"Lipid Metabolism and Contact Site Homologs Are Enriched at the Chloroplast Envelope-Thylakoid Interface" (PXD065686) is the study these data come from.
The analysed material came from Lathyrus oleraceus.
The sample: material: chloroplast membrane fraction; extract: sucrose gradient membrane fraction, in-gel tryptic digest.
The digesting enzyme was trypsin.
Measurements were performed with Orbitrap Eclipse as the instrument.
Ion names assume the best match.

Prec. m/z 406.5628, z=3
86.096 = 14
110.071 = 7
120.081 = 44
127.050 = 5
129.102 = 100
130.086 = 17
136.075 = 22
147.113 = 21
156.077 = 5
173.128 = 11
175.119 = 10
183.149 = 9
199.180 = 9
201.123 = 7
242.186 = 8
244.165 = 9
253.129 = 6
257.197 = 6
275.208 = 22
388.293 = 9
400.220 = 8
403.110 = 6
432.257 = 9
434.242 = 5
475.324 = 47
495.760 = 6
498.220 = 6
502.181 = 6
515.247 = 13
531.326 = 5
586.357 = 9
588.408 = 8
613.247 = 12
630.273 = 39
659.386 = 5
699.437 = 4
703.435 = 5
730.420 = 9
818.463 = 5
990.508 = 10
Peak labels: 147.113: y1 +K, 275.208: y2 +K, 388.293: y3 +L, 475.324: y4 +S, 588.408: y5 +L, 703.435: y6 +D, 818.463: y7 +D, 990.508: y9 +GD, 495.760: y9(2+), 400.220: b4, 515.247: b5 +D, 630.273: b6 +D, 129.102: y1-H2O, 130.086: y1-NH3, 498.220: b5-NH3, 613.247: b6-NH3, 257.197: a3, 173.128: internal LS-CO, 201.123: internal LS, 242.186: internal LK, 403.110: internal GDDD, 86.096: imm(L/I)
Suggested sequence: KVGDDDLSLKK - 0.99
Modified residues: none
Elemental formula: C52H92N14O19
Calculated monoisotopic mass: 1216.6663 Da
Backbone bonds with an ion: 8 of 10
From protein: NAD(P)-binding domain-containing protein (KIW84_041239, A0A9D4X7J3)
Location: 47-57
Measured neutral mass: 1216.667 Da
Residues whose order the peaks leave open: K1-V2, G3-D4
Probable co-eluting peptide: FGM[+15.9949]HAQVGTVR (3+), giving 175.119: y1, 432.257: y4, 531.326: y5, 659.386: y6, 730.420: y7